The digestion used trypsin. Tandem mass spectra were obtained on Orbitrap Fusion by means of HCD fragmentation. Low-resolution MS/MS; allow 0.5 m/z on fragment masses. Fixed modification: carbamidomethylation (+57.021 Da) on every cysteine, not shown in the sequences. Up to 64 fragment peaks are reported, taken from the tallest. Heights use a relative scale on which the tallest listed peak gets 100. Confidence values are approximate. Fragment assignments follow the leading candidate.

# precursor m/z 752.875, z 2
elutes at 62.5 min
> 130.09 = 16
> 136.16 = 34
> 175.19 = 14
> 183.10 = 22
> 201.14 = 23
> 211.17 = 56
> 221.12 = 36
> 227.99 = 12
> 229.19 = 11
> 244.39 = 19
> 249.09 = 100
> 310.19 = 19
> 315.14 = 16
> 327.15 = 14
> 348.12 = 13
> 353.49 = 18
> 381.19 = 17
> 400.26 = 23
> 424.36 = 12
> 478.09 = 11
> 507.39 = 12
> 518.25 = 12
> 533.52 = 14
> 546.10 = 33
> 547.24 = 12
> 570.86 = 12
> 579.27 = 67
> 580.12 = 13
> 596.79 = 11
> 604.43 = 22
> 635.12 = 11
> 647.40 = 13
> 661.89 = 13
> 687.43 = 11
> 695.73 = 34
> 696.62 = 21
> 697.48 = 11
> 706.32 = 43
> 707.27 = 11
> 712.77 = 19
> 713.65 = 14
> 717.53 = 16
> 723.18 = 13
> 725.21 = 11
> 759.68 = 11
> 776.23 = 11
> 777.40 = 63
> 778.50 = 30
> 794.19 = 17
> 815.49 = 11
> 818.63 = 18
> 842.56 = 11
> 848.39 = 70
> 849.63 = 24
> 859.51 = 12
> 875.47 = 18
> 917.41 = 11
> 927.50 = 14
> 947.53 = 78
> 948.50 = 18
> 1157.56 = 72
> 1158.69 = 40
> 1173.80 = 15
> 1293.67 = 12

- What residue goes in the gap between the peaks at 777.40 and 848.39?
  The observed gap, 70.99, agrees with the residue mass of alanine (A), 71.04.

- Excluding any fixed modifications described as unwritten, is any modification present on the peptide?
  The answer is no.

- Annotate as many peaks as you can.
  175.19 is y1 +R, 546.10 is y5, 706.32 is y6 +C, 777.40 is y7 +A, 848.39 is y8 +A, 947.53 is y9 +V, 1157.56 is y11 +PL, 579.27 is y11 2+, 249.09 is b2 +TF, 348.12 is b3 +V, 221.12 is a2, 547.24 is y5 13C, 707.27 is y6 13C, 778.50 is y7 13C, 948.50 is y9 13C, 1158.69 is y11 13C

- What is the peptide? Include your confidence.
  TFVPLVAACPGCGR
Certainty: 0.99

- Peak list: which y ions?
  y1, y5, y6, y7, y8, y9 and y11.

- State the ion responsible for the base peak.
  The annotation at m/z 249.09 is b2, which stands for the first 2 residues (TF), charge 1+.